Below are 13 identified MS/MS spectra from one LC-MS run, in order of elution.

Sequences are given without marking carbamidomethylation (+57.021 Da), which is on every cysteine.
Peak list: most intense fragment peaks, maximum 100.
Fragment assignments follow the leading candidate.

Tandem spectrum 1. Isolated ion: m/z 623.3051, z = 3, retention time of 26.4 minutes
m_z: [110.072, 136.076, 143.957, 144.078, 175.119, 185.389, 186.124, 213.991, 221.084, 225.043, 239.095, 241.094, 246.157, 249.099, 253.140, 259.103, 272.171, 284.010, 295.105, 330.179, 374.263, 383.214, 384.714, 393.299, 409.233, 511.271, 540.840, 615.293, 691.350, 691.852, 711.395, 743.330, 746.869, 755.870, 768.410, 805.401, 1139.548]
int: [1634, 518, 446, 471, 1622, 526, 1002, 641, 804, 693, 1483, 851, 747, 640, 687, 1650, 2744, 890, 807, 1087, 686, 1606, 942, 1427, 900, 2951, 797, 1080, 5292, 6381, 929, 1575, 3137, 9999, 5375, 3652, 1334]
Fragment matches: {"175.119": "y1", "246.157": "y2", "383.214": "y3", "511.271": "y4", "711.395": "y6", "768.410": "y7", "384.714": "y7 2+", "691.350": "y13 2+", "755.870": "y14 2+", "805.401": "y15 2+", "259.103": "b3", "746.869": "y14-H2O 2+", "241.094": "b3-H2O", "110.072": "imm(H)", "691.852": "y13 2+ 13C"}
Best hit: GSNVESRPASDGSLQHAR (high)

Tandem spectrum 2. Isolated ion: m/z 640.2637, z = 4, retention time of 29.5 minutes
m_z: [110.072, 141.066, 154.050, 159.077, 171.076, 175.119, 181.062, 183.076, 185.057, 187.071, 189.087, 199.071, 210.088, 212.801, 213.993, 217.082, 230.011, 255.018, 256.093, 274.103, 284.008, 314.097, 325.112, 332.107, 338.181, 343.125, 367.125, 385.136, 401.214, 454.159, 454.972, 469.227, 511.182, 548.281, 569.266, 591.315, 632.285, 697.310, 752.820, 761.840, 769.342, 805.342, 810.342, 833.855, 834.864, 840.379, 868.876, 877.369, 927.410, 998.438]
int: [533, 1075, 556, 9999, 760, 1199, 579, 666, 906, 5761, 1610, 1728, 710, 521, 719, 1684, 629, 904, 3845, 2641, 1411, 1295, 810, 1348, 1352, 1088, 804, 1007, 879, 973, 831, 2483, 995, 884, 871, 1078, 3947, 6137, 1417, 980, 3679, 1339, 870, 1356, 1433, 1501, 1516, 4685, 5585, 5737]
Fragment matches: {"175.119": "y1", "338.181": "y2", "469.227": "y3", "632.285": "y4", "769.342": "y5", "840.379": "y6", "927.410": "y7", "998.438": "y8", "697.310": "y13 2+", "805.342": "y15 2+", "833.855": "y16 2+", "877.369": "y17 2+", "187.071": "b2", "274.103": "b3", "752.820": "y14-H2O 2+", "256.093": "b3-H2O", "385.136": "b4-H2O", "159.077": "a2", "189.087": "int. SE-CO", "199.071": "int. SE-H2O", "217.082": "int. SE", "314.097": "int. SED-H2O", "332.107": "int. SED", "110.072": "imm(H)"}
Best hit: DASEDSAQSGSEGGSGHASAHYMYR as its M+1 isotope (fairly high)

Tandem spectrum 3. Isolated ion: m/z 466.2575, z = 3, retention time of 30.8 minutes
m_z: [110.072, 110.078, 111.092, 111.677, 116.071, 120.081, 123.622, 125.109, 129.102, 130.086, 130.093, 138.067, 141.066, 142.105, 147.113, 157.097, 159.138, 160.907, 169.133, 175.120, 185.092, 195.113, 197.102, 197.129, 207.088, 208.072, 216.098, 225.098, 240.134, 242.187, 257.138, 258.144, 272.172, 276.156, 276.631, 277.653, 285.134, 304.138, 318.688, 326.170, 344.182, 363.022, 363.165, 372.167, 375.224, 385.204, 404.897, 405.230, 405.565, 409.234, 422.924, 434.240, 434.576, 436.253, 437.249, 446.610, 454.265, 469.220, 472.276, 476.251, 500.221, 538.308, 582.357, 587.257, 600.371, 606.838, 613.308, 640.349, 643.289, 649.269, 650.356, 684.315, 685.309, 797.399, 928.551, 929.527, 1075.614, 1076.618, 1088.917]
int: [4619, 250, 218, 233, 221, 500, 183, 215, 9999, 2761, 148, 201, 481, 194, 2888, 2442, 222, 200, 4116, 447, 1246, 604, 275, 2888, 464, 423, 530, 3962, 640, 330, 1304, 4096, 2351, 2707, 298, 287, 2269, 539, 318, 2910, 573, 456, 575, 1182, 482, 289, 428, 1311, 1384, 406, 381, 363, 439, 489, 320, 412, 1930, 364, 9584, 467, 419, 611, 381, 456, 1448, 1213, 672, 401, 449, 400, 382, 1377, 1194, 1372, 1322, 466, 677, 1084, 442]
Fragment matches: {"147.113": "y1", "276.156": "y2", "375.224": "y3", "472.276": "y4", "600.371": "y5", "928.551": "y8", "1075.614": "y9", "538.308": "y9 2+", "606.838": "y10 2+", "404.897": "y10 3+", "650.356": "y11 2+", "185.092": "b2", "469.220": "b4", "684.315": "b6", "797.399": "b7", "129.102": "y1-H2O", "130.086": "y1-NH3", "258.144": "y2-H2O", "454.265": "y4-H2O", "582.357": "y5-H2O", "304.138": "b3-H2O", "276.631": "b5-H2O 2+", "157.097": "a2", "169.133": "int. PV-CO", "197.102": "int. SH-CO", "197.129": "int. PV", "207.088": "int. SH-H2O", "216.098": "int. TN", "225.098": "int. SH", "242.187": "int. IK", "257.138": "int. HF-CO", "285.134": "int. HF", "326.170": "int. PVE", "363.165": "int. FTN", "372.167": "int. SHF", "476.251": "int. FTNI", "500.221": "int. HFTN", "110.072": "imm(H)", "120.081": "imm(F)"}
Best hit: PSHFTNIKPVEK (high)

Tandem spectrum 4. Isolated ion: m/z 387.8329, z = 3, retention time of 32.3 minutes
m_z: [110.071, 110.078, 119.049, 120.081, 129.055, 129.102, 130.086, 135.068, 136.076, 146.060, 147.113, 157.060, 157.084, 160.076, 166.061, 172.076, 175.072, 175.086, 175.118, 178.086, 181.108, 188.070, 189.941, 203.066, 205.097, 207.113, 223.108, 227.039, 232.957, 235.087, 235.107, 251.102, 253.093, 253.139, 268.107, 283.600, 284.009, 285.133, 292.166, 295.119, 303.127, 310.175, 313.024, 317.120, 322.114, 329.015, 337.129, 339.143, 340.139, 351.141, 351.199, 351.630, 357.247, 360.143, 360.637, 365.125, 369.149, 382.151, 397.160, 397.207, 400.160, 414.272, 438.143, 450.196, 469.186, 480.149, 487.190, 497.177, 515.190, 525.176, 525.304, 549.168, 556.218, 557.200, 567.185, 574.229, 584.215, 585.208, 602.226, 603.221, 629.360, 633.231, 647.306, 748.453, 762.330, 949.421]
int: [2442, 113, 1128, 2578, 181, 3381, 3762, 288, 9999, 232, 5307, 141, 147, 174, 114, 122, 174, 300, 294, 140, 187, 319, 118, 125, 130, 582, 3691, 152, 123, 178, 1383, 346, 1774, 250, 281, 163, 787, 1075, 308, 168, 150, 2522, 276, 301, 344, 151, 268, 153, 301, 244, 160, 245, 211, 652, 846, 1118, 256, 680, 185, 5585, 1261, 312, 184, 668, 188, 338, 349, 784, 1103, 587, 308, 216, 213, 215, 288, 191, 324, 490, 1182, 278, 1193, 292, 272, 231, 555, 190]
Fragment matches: {"147.113": "y1", "310.175": "y2", "397.207": "y3", "647.306": "y5", "762.330": "y6", "450.196": "y7 2+", "400.160": "b3", "515.190": "b4", "602.226": "b5", "129.102": "y1-H2O", "130.086": "y1-NH3", "292.166": "y2-H2O", "497.177": "b4-H2O", "584.215": "b5-H2O", "235.107": "a2", "487.190": "a4", "574.229": "a5", "382.151": "parent-NH3 3+", "175.072": "int. DS-CO", "203.066": "int. DS", "223.108": "int. SY-CO", "251.102": "int. SY", "253.093": "int. HD", "285.133": "int. FH", "110.071": "imm(H)", "120.081": "imm(F)", "136.076": "imm(Y)"}
Best hit: DFHDSYSYK (high)

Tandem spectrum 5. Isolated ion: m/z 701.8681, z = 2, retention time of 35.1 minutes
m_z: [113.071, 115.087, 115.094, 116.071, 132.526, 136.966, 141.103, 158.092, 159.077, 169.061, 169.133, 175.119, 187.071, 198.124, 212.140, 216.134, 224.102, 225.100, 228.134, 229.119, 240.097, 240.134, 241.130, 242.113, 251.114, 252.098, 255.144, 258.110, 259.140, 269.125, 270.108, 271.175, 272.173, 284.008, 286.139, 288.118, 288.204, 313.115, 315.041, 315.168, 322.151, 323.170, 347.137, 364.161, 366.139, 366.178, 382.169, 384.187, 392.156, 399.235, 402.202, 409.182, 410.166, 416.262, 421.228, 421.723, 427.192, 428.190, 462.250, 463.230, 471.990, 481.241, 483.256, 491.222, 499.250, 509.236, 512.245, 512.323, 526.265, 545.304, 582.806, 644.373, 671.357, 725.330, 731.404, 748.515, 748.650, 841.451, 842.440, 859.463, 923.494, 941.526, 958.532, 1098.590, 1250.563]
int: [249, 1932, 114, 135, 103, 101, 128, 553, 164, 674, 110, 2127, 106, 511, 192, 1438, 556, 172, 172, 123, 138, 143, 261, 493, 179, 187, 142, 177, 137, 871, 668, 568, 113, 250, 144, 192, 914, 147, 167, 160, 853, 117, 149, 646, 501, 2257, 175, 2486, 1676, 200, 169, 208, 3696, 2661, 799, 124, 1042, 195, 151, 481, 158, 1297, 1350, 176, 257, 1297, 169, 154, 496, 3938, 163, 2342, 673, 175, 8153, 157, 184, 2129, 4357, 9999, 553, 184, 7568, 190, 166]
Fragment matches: {"175.119": "y1", "288.204": "y2", "416.262": "y3", "545.304": "y4", "644.373": "y5", "731.404": "y6", "859.463": "y7", "958.532": "y8", "187.071": "b2", "288.118": "b3", "158.092": "y1-NH3", "271.175": "y2-NH3", "399.235": "y3-NH3", "841.451": "y7-H2O", "842.440": "y7-NH3", "421.228": "y7-H2O 2+", "421.723": "y7-NH3 2+", "1098.590": "y9-NH3", "169.061": "b2-H2O", "270.108": "b3-H2O", "427.192": "b4-H2O", "526.265": "b5-H2O", "159.077": "a2", "228.134": "int. VQ", "229.119": "int. VE", "240.097": "int. EQ-H2O", "241.130": "int. TR(+0.98)-H2O", "258.110": "int. EQ", "259.140": "int. TR(+0.98)", "315.168": "int. VQS"}
Best hit: EGTR(+0.98)VQSVEQIR (high)

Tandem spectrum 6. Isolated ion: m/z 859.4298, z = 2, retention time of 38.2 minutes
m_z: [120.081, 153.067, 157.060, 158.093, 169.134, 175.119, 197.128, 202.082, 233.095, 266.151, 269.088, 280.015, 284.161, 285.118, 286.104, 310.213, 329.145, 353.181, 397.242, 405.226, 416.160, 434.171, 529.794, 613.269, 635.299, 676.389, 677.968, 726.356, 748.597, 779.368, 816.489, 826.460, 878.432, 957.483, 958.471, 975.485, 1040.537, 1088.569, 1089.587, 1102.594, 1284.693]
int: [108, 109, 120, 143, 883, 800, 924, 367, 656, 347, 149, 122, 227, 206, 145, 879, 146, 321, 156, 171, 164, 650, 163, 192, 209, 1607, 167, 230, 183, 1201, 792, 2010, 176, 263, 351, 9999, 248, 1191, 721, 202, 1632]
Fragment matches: {"175.119": "y1", "779.368": "y8", "878.432": "y9", "975.485": "y10", "1088.569": "y11", "1284.693": "y13", "233.095": "b2", "434.171": "b4", "158.093": "y1-NH3", "957.483": "y10-H2O", "416.160": "b4-H2O", "613.269": "b6-NH3", "726.356": "b7-NH3", "169.134": "int. PV-CO", "197.128": "int. PV", "202.082": "int. NS", "266.151": "int. SPV-H2O", "284.161": "int. SPV", "310.213": "int. PVL", "397.242": "int. SPVL"}
Best hit: MTNSPVLPVGSTTNGSR (high)

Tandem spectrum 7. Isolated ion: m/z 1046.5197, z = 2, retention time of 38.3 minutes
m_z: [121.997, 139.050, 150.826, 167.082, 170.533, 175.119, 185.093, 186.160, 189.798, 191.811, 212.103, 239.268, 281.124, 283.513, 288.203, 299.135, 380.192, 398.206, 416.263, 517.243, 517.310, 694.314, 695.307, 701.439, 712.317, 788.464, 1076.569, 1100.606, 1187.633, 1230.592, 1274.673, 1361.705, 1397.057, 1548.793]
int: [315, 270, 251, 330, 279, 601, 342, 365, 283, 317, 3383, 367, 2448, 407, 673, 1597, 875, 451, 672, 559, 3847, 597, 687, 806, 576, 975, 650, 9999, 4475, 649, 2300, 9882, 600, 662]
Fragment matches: {"175.119": "y1", "288.203": "y2", "416.263": "y3", "517.310": "y4", "788.464": "y7", "1100.606": "y10", "1187.633": "y11", "1274.673": "y12", "1361.705": "y13", "167.082": "int. SP-H2O", "185.093": "int. SP", "212.103": "int. PN", "281.124": "int. SPN-H2O", "299.135": "int. SPN", "398.206": "int. PNSV"}
Best hit: TGSSPNSVSSSPTNSAITQLR as its M+1 isotope (fairly high)

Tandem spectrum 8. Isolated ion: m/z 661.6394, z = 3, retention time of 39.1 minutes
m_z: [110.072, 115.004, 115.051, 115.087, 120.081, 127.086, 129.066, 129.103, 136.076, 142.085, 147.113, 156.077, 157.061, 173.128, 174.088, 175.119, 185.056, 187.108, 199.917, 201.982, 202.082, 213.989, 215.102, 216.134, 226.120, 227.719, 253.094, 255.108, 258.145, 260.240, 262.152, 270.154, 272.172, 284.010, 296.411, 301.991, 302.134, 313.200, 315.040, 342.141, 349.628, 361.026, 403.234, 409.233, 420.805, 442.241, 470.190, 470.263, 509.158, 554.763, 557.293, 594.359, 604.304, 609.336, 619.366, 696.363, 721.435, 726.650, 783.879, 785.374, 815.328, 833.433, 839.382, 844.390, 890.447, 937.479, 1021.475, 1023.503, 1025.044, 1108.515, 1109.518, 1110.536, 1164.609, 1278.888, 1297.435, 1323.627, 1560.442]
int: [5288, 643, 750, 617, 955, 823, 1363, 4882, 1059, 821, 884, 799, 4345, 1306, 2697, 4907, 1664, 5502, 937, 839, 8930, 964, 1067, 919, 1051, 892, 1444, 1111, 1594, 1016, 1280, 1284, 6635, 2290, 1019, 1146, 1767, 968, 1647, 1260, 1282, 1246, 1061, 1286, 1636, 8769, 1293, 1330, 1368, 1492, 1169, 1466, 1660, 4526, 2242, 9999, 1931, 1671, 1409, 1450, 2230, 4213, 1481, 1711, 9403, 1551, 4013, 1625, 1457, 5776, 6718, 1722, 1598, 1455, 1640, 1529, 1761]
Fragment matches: {"175.119": "y1", "262.152": "y2", "609.336": "y5", "696.363": "y6", "833.433": "y7", "890.447": "y8", "1021.475": "y9", "1108.515": "y10", "554.763": "y10 2+", "604.304": "y11 2+", "202.082": "b2", "185.056": "b2-NH3", "174.088": "a2", "302.134": "int. SVD", "110.072": "imm(H)", "120.081": "imm(F)", "1109.518": "y10 13C"}
Best hit: NSSQGSVDVSMGHSSFISR as its M+1 isotope (fairly high)

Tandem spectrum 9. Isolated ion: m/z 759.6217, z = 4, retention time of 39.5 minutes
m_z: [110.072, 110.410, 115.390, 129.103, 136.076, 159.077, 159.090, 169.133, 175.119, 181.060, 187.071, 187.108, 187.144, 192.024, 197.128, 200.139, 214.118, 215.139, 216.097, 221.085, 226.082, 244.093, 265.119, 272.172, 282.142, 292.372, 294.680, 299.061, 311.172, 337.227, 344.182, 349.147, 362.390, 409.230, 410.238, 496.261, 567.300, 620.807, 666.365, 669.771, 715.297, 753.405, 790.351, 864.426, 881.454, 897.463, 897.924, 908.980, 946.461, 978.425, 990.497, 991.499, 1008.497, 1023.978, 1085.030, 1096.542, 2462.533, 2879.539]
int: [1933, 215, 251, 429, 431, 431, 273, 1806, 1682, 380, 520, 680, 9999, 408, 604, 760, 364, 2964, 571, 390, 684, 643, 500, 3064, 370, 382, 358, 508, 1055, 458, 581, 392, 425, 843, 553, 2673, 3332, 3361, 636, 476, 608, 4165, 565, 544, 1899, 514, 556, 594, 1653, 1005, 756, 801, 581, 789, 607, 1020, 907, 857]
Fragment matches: {"175.119": "y1", "272.172": "y2", "409.230": "y3", "496.261": "y4", "567.300": "y5", "666.365": "y6", "753.405": "y7", "881.454": "y8", "1096.542": "y10", "215.139": "b2", "344.182": "b3", "864.426": "y8-NH3", "991.499": "y9-H2O", "197.128": "b2-H2O", "187.144": "a2", "159.077": "int. AS", "187.108": "int. SV", "214.118": "int. VN", "216.097": "int. SQ", "226.082": "int. EN-H2O", "244.093": "int. EN", "311.172": "int. NPV", "410.238": "int. PVNV", "110.072": "imm(H)", "136.076": "imm(Y)"}
Best hit: TLENPVNVYNPSHSDSLASQQSVASHPR as its M+1 isotope (fairly high)

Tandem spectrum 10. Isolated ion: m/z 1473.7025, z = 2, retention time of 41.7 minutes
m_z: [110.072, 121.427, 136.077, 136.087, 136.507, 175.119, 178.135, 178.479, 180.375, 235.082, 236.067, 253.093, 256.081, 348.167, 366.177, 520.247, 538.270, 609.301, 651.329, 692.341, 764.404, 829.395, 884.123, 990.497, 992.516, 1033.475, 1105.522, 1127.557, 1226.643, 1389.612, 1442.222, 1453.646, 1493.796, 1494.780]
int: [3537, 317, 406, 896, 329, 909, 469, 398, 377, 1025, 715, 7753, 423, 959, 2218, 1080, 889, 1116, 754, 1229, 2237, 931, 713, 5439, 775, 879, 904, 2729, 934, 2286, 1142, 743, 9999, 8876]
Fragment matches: {"175.119": "y1", "651.329": "y6", "764.404": "y7", "990.497": "y9", "1127.557": "y10", "1226.643": "y11", "1493.796": "y14", "253.093": "b2", "366.177": "b3", "538.270": "b5", "609.301": "b6", "1033.475": "b9", "235.082": "b2-H2O", "348.167": "b3-H2O", "520.247": "b5-H2O", "692.341": "b7-H2O", "829.395": "b8-H2O", "1389.612": "b13-CH4SO", "110.072": "imm(H)", "136.077": "imm(Y)"}
Best hit: DHLTAATHWASM(+15.99)DPAVVHPELNGAAYR (fairly high)

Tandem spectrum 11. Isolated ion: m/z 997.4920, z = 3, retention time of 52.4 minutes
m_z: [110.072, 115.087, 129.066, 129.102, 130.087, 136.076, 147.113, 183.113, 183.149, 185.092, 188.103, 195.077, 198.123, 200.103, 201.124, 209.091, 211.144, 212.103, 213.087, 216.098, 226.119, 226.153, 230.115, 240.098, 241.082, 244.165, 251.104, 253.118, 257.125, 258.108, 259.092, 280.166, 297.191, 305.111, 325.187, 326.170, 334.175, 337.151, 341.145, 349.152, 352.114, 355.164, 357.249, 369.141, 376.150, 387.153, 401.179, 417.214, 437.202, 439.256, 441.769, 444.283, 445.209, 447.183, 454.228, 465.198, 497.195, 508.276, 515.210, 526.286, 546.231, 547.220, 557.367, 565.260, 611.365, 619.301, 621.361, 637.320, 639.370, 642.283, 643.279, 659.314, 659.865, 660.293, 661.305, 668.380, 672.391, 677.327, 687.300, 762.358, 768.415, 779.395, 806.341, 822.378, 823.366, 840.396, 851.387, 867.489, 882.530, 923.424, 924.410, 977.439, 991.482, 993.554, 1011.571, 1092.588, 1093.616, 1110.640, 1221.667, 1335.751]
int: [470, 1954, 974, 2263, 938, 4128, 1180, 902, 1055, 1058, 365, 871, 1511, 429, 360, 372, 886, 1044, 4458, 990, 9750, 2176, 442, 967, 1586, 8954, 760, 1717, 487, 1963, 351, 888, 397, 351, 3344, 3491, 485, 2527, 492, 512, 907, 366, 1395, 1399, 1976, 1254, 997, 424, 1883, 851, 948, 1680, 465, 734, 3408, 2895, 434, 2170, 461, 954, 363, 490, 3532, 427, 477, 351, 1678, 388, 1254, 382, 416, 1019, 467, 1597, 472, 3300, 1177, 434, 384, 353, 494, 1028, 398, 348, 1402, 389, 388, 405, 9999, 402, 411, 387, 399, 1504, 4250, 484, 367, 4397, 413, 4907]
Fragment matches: {"147.113": "y1", "244.165": "y2", "357.249": "y3", "444.283": "y4", "557.367": "y5", "672.391": "y6", "882.530": "y8", "441.769": "y8 2+", "1011.571": "y9", "1110.640": "y10", "1335.751": "y12", "668.380": "y12 2+", "216.098": "b2", "401.179": "b4", "677.327": "b6", "840.396": "b7", "129.102": "y1-H2O", "130.087": "y1-NH3", "226.153": "y2-H2O", "993.554": "y9-H2O", "1093.616": "y10-NH3", "1221.667": "y11-NH3", "659.865": "y12-NH3 2+", "546.231": "b5-H2O", "547.220": "b5-NH3", "659.314": "b6-H2O", "660.293": "b6-NH3", "822.378": "b7-H2O", "823.366": "b7-NH3", "923.424": "b8-H2O", "924.410": "b8-NH3", "188.103": "a2", "991.482": "parent-H2O 3+", "129.066": "int. GA", "183.113": "int. LS-H2O", "183.149": "int. PL-CO", "198.123": "int. PQ-CO", "200.103": "int. AQ", "201.124": "int. LS", "211.144": "int. PL", "212.103": "int. TQ-H2O", "226.119": "int. PQ", "230.115": "int. TQ", "240.098": "int. QE-H2O", "241.082": "int. EE-H2O", "257.125": "int. GAQ", "258.108": "int. QE", "259.092": "int. EE", "325.187": "int. PQV", "326.170": "int. VEP", "334.175": "int. GYL", "337.151": "int. EPQ-H2O", "349.152": "int. QGY", "355.164": "int. EPQ", "369.141": "int. QEE-H2O", "387.153": "int. QEE", "439.256": "int. VEPL", "454.228": "int. EPQV", "465.198": "int. YTAE", "526.286": "int. PLDLS", "639.370": "int. PLDLSL", "136.076": "imm(Y)"}
Best hit: NTQGYLYTAEGAQEEPQVEPLDLSLPK (high)

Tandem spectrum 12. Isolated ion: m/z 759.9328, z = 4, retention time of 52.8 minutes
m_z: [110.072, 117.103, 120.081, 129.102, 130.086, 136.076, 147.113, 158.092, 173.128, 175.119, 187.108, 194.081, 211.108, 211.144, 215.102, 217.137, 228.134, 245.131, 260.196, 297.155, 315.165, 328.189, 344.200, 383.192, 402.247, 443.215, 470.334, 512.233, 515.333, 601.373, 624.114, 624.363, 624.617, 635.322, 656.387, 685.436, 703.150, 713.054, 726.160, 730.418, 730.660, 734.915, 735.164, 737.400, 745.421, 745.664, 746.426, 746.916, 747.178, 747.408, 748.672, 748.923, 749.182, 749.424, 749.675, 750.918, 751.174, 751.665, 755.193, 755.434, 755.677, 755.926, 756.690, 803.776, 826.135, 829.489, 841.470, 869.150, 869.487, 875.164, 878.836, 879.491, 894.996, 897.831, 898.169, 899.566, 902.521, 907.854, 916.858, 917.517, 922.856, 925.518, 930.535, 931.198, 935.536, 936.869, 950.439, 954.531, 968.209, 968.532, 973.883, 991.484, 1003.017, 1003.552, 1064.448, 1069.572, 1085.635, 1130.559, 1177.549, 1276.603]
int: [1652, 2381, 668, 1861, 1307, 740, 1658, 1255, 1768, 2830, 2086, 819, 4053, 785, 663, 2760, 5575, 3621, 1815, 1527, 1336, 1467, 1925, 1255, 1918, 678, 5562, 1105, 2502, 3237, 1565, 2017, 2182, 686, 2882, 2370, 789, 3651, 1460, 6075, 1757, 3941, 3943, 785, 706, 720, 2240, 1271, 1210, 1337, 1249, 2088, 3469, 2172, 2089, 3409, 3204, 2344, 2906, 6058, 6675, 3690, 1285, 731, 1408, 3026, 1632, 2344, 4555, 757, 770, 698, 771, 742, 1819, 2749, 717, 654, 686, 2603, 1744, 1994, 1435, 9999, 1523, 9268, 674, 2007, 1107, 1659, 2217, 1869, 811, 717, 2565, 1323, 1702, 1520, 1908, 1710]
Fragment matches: {"175.119": "y1", "402.247": "y4", "515.333": "y5", "685.436": "y7", "899.566": "y9", "1085.635": "y11", "656.387": "y20 3+", "907.854": "y26 3+", "936.869": "y27 3+", "734.915": "y28 4+", "228.134": "b2", "315.165": "b3", "1069.572": "b9", "713.054": "b20 3+", "878.836": "b25 3+", "897.831": "b26 3+", "935.536": "b27 3+", "954.531": "b28 3+", "158.092": "y1-NH3", "211.108": "b2-NH3", "297.155": "b3-H2O", "755.193": "parent-H2O 4+", "755.434": "parent-NH3 4+", "735.164": "y28 4+ 13C", "898.169": "b26 3+ 13C"}
Best hit: VQSVEQIREVASGAARIRGETLGIIGLGR as its M+1 isotope (fairly high)

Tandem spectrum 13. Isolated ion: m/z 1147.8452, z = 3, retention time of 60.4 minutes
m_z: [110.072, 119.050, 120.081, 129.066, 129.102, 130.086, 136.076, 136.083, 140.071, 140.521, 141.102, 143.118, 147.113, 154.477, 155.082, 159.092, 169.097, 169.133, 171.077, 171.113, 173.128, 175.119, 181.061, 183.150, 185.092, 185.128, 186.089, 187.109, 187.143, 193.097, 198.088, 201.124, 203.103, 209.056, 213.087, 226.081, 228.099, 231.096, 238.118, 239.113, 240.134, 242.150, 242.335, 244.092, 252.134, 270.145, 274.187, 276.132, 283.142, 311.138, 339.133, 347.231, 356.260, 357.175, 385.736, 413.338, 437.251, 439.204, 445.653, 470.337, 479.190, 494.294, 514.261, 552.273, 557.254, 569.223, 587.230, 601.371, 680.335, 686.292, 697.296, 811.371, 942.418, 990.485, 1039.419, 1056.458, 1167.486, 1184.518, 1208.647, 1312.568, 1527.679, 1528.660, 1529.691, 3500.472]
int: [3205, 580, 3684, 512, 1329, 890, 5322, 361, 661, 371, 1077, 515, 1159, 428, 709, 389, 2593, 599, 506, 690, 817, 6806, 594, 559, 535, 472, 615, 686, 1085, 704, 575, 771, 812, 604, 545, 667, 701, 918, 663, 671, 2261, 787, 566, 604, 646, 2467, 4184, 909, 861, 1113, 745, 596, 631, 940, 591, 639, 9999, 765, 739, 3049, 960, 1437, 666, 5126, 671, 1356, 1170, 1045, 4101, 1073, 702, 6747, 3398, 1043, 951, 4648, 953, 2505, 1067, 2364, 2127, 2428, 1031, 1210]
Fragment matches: {"175.119": "y1", "274.187": "y2", "437.251": "y3", "552.273": "y4", "680.335": "y5", "811.371": "y6", "942.418": "y7", "1056.458": "y8", "1184.518": "y9", "1312.568": "y10", "1527.679": "y12", "231.096": "b2", "1039.419": "y8-NH3", "1167.486": "y9-NH3", "213.087": "b2-H2O", "587.230": "b6-H2O", "686.292": "b7-H2O", "203.103": "a2", "143.118": "int. AV-CO", "171.113": "int. AV", "173.128": "int. LS-CO", "201.124": "int. LS", "244.092": "int. QD", "276.132": "int. FQ", "283.142": "int. YF-CO", "311.138": "int. YF", "120.081": "imm(F)", "136.076": "imm(Y)"}
Best hit: TEESSAVQYFQFYGYLSQQQNMMQDYVR as its M+1 isotope (fairly high)

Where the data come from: The sample was obtained from Homo sapiens. The protein sample was treated with trypsin for digestion. For these spectra the fragmentation method was HCD.